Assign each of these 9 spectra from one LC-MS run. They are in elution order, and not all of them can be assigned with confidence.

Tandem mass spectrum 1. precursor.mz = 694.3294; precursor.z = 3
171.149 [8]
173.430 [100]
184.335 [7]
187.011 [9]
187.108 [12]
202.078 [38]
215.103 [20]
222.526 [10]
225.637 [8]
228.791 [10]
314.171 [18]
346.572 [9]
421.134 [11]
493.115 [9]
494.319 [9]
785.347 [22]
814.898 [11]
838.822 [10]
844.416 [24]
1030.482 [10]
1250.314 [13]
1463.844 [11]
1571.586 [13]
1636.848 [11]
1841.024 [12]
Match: DVVVVGSEEHADPEQTVDR, probability 0.90
Neutral mass: 2079.966 Da | Residues whose order the peaks leave open: D1-V2, G6-H10, A11-D12, P13-R19
Identified fragments: [(187.108, "a2"), (215.103, "b2"), (314.171, "b3"), (785.347, "y14++"), (844.416, "y7"), (1030.482, "y9")]

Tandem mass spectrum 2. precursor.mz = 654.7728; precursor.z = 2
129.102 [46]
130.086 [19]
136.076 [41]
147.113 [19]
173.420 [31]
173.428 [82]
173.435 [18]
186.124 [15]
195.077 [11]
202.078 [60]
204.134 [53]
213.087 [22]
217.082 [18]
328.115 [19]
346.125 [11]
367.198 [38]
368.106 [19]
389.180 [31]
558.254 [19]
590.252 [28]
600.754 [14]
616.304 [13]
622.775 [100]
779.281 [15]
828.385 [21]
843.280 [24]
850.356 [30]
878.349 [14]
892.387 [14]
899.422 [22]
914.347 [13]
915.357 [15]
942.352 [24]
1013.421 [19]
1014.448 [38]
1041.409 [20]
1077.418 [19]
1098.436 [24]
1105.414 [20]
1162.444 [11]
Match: not identified
Neutral mass: 1307.531 Da

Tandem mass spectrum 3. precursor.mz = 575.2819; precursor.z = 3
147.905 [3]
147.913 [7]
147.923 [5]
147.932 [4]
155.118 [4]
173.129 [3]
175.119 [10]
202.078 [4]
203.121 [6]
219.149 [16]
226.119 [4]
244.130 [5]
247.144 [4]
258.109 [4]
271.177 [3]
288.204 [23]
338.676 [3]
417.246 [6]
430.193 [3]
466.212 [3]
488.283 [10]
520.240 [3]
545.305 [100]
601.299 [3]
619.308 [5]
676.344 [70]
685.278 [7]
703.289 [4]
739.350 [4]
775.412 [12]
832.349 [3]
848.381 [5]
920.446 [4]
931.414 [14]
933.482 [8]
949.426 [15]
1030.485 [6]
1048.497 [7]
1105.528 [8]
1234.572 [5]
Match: unassigned
Neutral mass: 1722.824 Da

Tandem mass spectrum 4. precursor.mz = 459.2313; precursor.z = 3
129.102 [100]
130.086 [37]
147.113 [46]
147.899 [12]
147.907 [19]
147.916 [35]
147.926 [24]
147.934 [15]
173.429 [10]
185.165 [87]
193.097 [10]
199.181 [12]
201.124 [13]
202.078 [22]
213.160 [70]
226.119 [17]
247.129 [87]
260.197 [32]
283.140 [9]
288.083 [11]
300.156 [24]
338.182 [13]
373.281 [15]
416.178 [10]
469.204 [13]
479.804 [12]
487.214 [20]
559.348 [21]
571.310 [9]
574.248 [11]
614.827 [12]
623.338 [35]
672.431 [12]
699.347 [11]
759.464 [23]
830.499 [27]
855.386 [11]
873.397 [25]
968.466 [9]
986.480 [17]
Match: no reliable match
Neutral mass: 1374.672 Da

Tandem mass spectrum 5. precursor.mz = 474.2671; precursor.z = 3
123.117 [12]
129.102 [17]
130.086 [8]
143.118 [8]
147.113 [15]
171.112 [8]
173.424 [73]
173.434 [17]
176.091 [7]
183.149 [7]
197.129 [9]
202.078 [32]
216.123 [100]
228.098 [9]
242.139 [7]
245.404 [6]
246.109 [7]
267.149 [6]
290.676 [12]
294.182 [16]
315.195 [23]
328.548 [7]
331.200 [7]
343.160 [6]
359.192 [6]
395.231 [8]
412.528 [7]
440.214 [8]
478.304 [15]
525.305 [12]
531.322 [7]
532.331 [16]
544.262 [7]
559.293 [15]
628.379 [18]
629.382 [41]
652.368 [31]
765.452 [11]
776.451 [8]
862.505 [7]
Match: IKDAMPLSSAIFK, probability 0.99
Neutral mass: 1419.779 Da | Residues whose order the peaks leave open: I1-M5, A10-I11
Identified fragments: [(129.102, "y1-H2O"), (130.086, "y1-NH3"), (147.113, "y1"), (294.182, "y2"), (478.304, "y4"), (559.293, "b5"), (652.368, "y6"), (765.452, "y7"), (862.505, "y8")]

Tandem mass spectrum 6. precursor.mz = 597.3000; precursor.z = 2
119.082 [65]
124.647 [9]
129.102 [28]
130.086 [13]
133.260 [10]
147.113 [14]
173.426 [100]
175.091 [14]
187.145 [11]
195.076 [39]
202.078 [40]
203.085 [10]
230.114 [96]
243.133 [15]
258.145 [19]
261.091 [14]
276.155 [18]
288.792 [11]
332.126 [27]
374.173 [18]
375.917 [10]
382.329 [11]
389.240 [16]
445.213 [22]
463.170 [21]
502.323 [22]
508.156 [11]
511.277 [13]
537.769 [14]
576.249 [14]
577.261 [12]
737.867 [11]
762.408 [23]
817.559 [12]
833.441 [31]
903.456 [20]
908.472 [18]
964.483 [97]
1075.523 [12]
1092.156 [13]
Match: TQMAMELLEK, probability 0.99
Neutral mass: 1192.585 Da | Residues whose order the peaks leave open: T1-Q2, M5-E6
Identified fragments: [(129.102, "y1-H2O"), (130.086, "y1-NH3"), (147.113, "y1"), (230.114, "b2"), (258.145, "y2-H2O"), (276.155, "y2"), (332.126, "internal AME"), (374.173, "internal MEL"), (389.240, "y3"), (445.213, "internal AMEL"), (463.170, "internal MAME"), (502.323, "y4"), (537.769, "y9-H2O++"), (762.408, "y6"), (833.441, "y7"), (964.483, "y8"), (1075.523, "y9-NH3")]

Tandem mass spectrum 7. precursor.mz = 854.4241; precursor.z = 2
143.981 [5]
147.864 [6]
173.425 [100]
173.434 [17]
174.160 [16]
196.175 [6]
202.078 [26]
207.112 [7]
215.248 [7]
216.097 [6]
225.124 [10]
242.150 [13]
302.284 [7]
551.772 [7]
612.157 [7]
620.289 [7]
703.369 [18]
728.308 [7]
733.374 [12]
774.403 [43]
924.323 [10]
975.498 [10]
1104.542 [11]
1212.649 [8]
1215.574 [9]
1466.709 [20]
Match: LQSFQEEILETNEK, probability 0.90
Neutral mass: 1706.834 Da | Residues whose order the peaks leave open: L1-Q2, S3-Q5, E6-I8, E10-K14
Identified fragments: [(225.124, "b2-NH3"), (242.150, "b2"), (620.289, "y5"), (733.374, "y6"), (1104.542, "y9"), (1215.574, "y10-NH3"), (1466.709, "y12")]

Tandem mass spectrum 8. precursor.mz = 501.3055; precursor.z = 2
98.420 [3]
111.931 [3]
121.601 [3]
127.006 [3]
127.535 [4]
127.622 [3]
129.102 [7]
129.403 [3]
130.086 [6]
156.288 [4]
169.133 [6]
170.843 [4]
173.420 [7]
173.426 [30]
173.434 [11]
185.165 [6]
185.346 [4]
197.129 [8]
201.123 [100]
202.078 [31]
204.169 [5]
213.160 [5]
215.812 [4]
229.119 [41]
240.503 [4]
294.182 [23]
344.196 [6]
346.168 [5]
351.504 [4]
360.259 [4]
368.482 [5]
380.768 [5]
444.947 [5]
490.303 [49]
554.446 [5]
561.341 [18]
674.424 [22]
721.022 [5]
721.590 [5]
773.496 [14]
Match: DLVIAPVFK, probability 0.95
Neutral mass: 1000.596 Da | Residues whose order the peaks leave open: D1-L2, P6-V7, F8-K9
Identified fragments: [(129.102, "y1-H2O"), (130.086, "y1-NH3"), (169.133, "internal PV-CO"), (185.165, "internal LV-CO"), (197.129, "internal PV"), (201.123, "a2"), (213.160, "internal LV"), (229.119, "b2"), (294.182, "y2"), (344.196, "internal PVF"), (490.303, "y4"), (561.341, "y5"), (674.424, "y6"), (773.496, "y7")]

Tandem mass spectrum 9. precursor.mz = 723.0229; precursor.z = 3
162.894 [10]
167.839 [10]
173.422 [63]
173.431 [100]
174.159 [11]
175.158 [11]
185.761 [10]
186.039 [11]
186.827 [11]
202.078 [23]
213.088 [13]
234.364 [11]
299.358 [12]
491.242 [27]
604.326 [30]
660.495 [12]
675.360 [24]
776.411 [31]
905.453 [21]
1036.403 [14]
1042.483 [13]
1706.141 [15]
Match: ASASLDTDVLSTTETALAMNR, probability 0.90
Neutral mass: 2166.047 Da | Residues whose order the peaks leave open: A1-T13, A18-R21
Identified fragments: [(491.242, "y4"), (604.326, "y5"), (675.360, "y6"), (776.411, "y7"), (905.453, "y8")]

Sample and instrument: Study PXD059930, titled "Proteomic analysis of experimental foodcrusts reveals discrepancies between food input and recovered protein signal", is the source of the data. Salmon, beef fat and beetroot were mixed in 20% steps (21 mixtures), cooked repeatedly in ceramic vessels and the charred foodcrust was sampled after the 1st, 5th and 9th cooking and after 52 days of burial. Proteomics tested how well the recovered proteins reflect the food input. This deposit holds a few food reference runs and a foodcrust run. The protease here was trypsin. Which instrument and fragmentation? Orbitrap Fusion and HCD.